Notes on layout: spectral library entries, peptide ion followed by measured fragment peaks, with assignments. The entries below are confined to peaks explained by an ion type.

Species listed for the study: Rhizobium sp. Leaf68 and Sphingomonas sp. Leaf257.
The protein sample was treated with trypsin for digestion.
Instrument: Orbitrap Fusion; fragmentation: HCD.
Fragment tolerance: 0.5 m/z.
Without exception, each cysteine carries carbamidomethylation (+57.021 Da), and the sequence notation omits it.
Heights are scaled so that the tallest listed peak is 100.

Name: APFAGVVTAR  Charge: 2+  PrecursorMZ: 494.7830
673.46/100 = y7
602.40/87 = y6
820.52/78 = y8
459.28/47 = y9++
141.09/43 = a2
169.01/39 = b2
120.14/35 = F immonium
316.15/31 = b3
446.31/30 = y4
175.11/19 = y1
545.33/18 = y5
359.23/18 = a4
387.22/17 = b4
674.38/17 = y7 isotope
821.44/15 = y8 isotope
603.31/15 = y6 isotope
347.20/14 = y3
486.04/13 = precursor-H2O++
444.23/7 = b5
298.12/6 = b3-H2O
Confidence in the match: 0.99